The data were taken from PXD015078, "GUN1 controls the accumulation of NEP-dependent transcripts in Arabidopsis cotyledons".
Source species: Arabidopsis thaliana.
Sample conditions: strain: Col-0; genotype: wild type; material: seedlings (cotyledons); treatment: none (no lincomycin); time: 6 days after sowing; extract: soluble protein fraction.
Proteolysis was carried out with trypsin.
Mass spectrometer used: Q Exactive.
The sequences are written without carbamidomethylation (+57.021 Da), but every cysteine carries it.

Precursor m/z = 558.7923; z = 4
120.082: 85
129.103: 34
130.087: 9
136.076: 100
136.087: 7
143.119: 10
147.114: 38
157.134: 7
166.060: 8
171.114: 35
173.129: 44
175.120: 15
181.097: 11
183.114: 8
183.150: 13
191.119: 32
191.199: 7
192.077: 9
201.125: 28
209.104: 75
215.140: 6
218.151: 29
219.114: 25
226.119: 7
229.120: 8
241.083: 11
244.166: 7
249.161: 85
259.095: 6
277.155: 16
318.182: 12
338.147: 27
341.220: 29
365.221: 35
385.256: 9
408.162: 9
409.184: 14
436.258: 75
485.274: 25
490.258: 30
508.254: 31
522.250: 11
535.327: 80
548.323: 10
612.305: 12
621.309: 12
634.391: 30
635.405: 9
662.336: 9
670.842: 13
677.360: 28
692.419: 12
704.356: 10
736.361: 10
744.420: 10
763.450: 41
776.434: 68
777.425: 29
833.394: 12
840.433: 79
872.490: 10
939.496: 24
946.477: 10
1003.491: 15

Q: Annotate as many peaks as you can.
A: imm(Y) = 136.076 | imm(F) = 120.082 | y5 = 535.327 | y4 = 436.258 | b2 = 209.104 | y7 = 763.450 | y1 = 147.114 | y3 = 365.221 | int(AV) = 171.114 | y1-H2O = 129.103 | int(AF-CO) = 191.119 | b5 = 508.254 | y6 = 634.391 | y2 = 218.151 | y2-NH3 = 201.125 | b3 = 338.147 | int(AF) = 219.114 | y17-NH3^2 = 939.496 | b4 = 409.184 | b12^2 = 670.842 | b11^2 = 621.309 | b11-H2O^2 = 612.305 | int(VAF) = 318.182 | b9^2 = 522.250 | int(EE-H2O) = 241.083 | int(AV-CO) = 143.119 | y1-NH3 = 130.087 | int(PYM[Oxidation]) = 408.162 | b12-NH3^2 = 662.336 | int(VE) = 229.120 | y3^2 = 183.114 | int(EE) = 259.095

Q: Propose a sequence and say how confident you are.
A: AHEAVKPYM[Oxidation]PTVEEVVAFAK
ID confidence: almost certain

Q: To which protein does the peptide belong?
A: Glutathione S-transferase U13 (GSTU13, Q9FUS6), residues 202 to 221.